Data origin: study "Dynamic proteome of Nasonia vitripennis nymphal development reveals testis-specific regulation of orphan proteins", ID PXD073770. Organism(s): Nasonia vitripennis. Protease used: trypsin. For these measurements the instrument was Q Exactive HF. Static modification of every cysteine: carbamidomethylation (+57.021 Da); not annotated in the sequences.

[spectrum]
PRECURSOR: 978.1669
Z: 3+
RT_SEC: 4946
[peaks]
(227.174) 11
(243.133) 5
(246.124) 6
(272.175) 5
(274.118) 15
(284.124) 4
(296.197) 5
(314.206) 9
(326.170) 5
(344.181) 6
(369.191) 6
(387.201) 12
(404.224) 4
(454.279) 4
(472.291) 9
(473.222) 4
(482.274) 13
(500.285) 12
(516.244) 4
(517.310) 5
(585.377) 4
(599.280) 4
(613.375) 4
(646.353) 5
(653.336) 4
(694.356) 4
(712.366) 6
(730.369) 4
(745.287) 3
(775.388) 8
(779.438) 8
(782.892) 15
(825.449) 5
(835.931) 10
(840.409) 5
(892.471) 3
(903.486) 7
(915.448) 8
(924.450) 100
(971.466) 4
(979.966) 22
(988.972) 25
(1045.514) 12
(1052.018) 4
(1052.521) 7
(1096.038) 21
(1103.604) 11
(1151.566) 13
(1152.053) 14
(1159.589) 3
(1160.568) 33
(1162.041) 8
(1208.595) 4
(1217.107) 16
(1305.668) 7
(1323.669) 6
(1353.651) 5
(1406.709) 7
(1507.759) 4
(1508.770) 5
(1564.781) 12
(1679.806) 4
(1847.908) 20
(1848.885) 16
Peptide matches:
1) LLSWIETLEPADGTTSDSLKEELTQR: firm
Modifications: none | Monoisotopic mass: 2931.4713 Da | Share of listed intensity explained: 83% | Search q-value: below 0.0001 | Observed mass: 2931.479 Da | Residues the ladder does not order: P10-A11, S16-D17, S18-L19, T24-R26
Peak annotations: 227.174: b2 | 243.133: IE internal | 246.124: SW-CO internal | 274.118: SW internal | 284.124: PAD internal | 296.197: b3-H2O | 314.206: b3 | 326.170: IET-H2O internal | 344.181: IET internal | 387.201: y3-NH3 | 404.224: y3 | 472.291: a4 | 473.222: ETLE internal | 482.274: b4-H2O | 500.285: b4 | 516.244: SWIE internal | 517.310: y4 | 585.377: a5 | 613.375: b5 | 646.353: y5 | 653.336: y11++ | 775.388: y6 | 782.892: y14++ | 825.449: b7-H2O | 840.409: y15++ | 903.486: y7 | 915.448: y17-H2O++ | 924.450: y17++ | 979.966: y18-H2O++ | 988.972: y18++ | 1045.514: y19++ | 1096.038: y20++ | 1103.604: y9 | 1151.566: y21-H2O++ | 1152.053: y21-NH3++ | 1160.568: y21++ | 1208.595: b22++ | 1217.107: y22++ | 1305.668: y11 | 1353.651: y24++ | 1406.709: y12 | 1507.759: y13 | 1508.770: b14-H2O | 1564.781: y14 | 1679.806: y15 | 1847.908: y17